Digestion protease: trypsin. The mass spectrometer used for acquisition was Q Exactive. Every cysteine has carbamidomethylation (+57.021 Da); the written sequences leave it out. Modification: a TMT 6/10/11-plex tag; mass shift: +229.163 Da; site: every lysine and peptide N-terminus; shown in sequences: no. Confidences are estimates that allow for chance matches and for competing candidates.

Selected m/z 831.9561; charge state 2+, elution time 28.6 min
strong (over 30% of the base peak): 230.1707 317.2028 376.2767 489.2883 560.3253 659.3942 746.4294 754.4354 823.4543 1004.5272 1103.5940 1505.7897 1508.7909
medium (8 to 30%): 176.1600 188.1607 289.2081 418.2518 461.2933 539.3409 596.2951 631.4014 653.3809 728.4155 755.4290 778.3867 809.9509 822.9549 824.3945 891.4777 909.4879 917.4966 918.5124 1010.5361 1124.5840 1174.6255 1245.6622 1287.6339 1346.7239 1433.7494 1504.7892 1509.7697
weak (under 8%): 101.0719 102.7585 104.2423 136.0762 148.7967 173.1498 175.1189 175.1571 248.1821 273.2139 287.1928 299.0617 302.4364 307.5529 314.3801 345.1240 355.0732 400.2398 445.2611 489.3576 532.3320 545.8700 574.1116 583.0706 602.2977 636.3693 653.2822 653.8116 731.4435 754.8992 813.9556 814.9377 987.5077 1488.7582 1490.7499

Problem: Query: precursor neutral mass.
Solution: Result 1661.898 Da; calc: (m/z − 1.00728) × 2.

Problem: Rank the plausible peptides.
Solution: STAAVSYTNYK, 0.99

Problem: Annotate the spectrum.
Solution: Imm-Y = 136.0762 | whole tag = 230.1707 | a1 = 289.2081 | b1 = 317.2028 | y1 = 376.2767 | b2-18 = 400.2398 | b2 = 418.2518 | a3 = 461.2933 | b3 = 489.2883 | a4 = 532.3320 | y2 = 539.3409 | b4 = 560.3253 | a5 = 631.4014 | y3 = 653.3809 | b5 = 659.3942 | b6-18 = 728.4155 | b6 = 746.4294 | y4 = 754.4354 | parent-18(2+) = 822.9549 | parent-17(2+) = 823.4543 | b7-18 = 891.4777 | b7 = 909.4879 | y5 = 917.4966 | y6-17 = 987.5077 | y6 = 1004.5272 | b8 = 1010.5361 | y7 = 1103.5940 | b9 = 1124.5840 | y8 = 1174.6255 | y9 = 1245.6622 | b10 = 1287.6339 | y10 = 1346.7239

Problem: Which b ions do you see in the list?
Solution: b1, b2, b3, b4, b5, b6, b7, b8, b9 and b10.

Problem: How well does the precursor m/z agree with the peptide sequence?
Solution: With a calculated m/z of 831.9588, the error comes to -3.2 ppm.

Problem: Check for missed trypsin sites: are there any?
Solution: None.

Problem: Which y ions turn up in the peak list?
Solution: y1, y2, y3, y4, y5, y6, y7, y8, y9 and y10.